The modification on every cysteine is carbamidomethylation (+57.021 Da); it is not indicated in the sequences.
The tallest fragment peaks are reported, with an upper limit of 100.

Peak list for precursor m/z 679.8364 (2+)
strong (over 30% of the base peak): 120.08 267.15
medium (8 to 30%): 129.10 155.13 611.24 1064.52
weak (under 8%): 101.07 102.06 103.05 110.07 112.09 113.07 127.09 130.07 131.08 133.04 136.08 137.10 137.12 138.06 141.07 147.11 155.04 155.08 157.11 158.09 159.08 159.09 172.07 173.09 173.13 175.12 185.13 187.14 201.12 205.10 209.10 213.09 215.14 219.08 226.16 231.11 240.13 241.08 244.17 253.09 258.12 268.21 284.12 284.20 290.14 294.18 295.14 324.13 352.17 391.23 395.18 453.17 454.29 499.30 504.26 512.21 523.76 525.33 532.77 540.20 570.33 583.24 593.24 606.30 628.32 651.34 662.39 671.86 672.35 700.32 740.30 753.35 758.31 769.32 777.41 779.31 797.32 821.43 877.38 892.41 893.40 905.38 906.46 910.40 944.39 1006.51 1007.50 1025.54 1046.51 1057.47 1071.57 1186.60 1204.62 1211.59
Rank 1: FFGTEDHAWIK[+8.0142] 99%
Modified residues: a heavy SILAC label on K11; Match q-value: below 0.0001; Protein: Cytokine-like nuclear factor N-PAC (GLYR1, Q49A26); Location: 46-56; Organism: Homo sapiens; Measured neutral mass: 1357.658 Da; Residues whose order the peaks leave open: none
Fragment annotation:
m/z 102.06: Imm-E
m/z 110.07: Imm-H
m/z 120.08: Imm-F
m/z 131.08: int(GT-CO)
m/z 137.12: y1-H2O+
m/z 141.07: int(GT-H2O)
m/z 155.13: y1+
m/z 159.08: int(GT)
m/z 159.09: Imm-W
m/z 205.10: int(FG)
m/z 209.10: int(HA)
m/z 253.09: int(DH)
m/z 258.12: int(AW)
m/z 267.15: a2+
m/z 268.21: y2+
m/z 295.14: b2+
m/z 324.13: int(DHA)
m/z 352.17: b3+
m/z 395.18: int(HAW)
m/z 454.29: y3+
m/z 504.26: y8++
m/z 523.76: y9-H2O++
m/z 525.33: y4+
m/z 532.77: y9++
m/z 606.30: y10++
m/z 662.39: y5+
m/z 777.41: y6+
m/z 877.38: a8+
m/z 905.38: b8+
m/z 906.46: y7+
m/z 1007.50: y8+
m/z 1046.51: y9-H2O+
m/z 1064.52: y9+
m/z 1211.59: y10+

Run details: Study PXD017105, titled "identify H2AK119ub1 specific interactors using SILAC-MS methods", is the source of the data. Organism: Homo sapiens. Experimental condition: strain: HEK293T; material: nuclear extract pull-down; extract: mononucleosome pull-down, in-gel digest; bait: H2AK119ub1 mononucleosome and unmodified H2A mononucleosome mixed. Enzyme: trypsin. For these measurements the instrument was Q Exactive and fragmentation was done by HCD.